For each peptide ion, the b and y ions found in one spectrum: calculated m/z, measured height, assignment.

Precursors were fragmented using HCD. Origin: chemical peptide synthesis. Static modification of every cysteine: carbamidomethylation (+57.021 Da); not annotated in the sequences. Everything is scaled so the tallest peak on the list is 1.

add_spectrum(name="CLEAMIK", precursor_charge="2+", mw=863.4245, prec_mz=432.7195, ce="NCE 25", moz=[147.1128,260.1969,274.1220,391.2374,403.1646,462.2745,474.2017,591.3171,605.2422,704.4011,718.3262], RelativeIntensity=[0.21,0.14,0.21,0.08,0.08,0.25,0.09,1.00,0.07,0.22,0.02], ion=["y(1)","y(2)","b(2)","y(3)","b(3)","y(4)","b(4)","y(5)","b(5)","y(6)","b(6)"])

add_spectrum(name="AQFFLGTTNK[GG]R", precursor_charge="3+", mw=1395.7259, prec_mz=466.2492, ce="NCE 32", moz=[175.1190,200.1030,316.6774,347.1714,367.2012,395.7119,417.2568,452.2540,494.2398,531.2997,607.3239,632.3475,733.3951,790.4166,903.5007,1050.5691], RelativeIntensity=[0.11,0.49,0.06,0.12,0.05,0.04,0.11,0.09,0.05,0.33,0.02,0.45,0.27,1.00,0.51,0.07], ion=["y(1)","b(2)","y(4)++","b(3)","y(5)++","y(6)++","y(2)","y(7)++","b(4)","y(3)","b(5)","y(4)","y(5)","y(6)","y(7)","y(8)"])

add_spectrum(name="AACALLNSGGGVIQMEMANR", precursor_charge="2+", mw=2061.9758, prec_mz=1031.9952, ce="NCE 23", moz=[289.1619,360.1990,487.2333,491.2395,600.3174,620.2820,714.3604,751.3226,801.3923,879.3811,992.4652,1071.5251,1148.5551,1184.6093,1205.5765,1262.5980,1349.6300,1463.6730,1576.7571], RelativeIntensity=[0.25,0.25,1.00,0.50,1.00,0.50,0.25,0.50,0.50,1.00,1.00,0.50,0.25,0.50,0.25,0.75,0.75,1.00,0.25], ion=["y(2)","y(3)","b(5)","y(4)","b(6)","y(5)","b(7)","y(6)","b(8)","y(7)","y(8)","b(12)","y(10)","b(13)","y(11)","y(12)","y(13)","y(14)","y(15)"])

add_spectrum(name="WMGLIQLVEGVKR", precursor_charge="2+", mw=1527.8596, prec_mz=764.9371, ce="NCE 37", moz=[175.1190,303.2139,318.1271,375.1485,400.7531,402.2823,459.3038,464.7823,488.2326,521.3244,588.3464,601.3167,606.3771,671.8974,687.4148,729.3752,800.4988,928.5574,941.5277,1041.6415,1154.7256,1211.7471,1342.7875,1354.7551], RelativeIntensity=[0.36,0.07,0.31,0.77,0.01,0.02,0.47,0.02,0.14,0.02,0.28,0.05,0.02,0.03,0.50,0.02,0.59,1.00,0.02,0.80,0.13,0.94,0.23,0.02], ion=["y(1)","y(2)","b(2)","b(3)","y(7)++","y(3)","y(4)","y(8)++","b(4)","y(9)++","y(5)","b(5)","y(11)++","y(12)++","y(6)","b(6)","y(7)","y(8)","b(8)","y(9)","y(10)","y(11)","y(12)","b(12)"])